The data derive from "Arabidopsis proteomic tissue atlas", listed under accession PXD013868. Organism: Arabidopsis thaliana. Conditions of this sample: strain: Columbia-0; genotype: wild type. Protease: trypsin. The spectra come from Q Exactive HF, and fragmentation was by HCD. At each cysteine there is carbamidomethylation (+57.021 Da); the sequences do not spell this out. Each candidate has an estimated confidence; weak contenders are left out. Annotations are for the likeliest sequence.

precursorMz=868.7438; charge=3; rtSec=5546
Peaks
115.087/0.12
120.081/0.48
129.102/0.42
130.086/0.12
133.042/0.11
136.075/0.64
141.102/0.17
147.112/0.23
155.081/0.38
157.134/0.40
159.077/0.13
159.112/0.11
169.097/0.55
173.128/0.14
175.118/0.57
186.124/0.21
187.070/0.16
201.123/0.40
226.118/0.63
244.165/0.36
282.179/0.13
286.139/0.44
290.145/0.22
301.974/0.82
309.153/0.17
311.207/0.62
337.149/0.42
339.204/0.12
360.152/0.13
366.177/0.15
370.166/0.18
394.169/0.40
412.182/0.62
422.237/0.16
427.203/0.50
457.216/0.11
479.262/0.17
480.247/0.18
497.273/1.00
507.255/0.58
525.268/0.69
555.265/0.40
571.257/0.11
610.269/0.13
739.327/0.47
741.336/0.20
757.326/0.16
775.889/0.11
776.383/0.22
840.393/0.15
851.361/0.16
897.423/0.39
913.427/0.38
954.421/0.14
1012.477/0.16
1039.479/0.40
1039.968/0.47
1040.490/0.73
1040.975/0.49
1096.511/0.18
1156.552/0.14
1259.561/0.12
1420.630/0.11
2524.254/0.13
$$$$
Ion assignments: 175.118 y1; 290.145 y2; 427.203 y3; 555.265 y4; 757.326 y5; 913.427 y7; 457.216 y7++; 1012.477 y8; 1259.561 y10; 1040.490 y18++; 187.070 b2; 412.182 b5; 525.268 b6; 739.327 y5-H2O; 370.166 y5-H2O++; 394.169 b5-H2O; 507.255 b6-H2O; 159.077 a2; 497.273 a6; 226.118 int GPA; 282.179 int PAI; 286.139 int GID; 339.204 int GPAI; 133.042 Imm-C(cam); 136.075 Imm-Y
Possible peptides:
1. GEGPAIGIDLGTTYSCVGVW(+15.99)QHDR (long shot)
Neutral mass: 2603.210 Da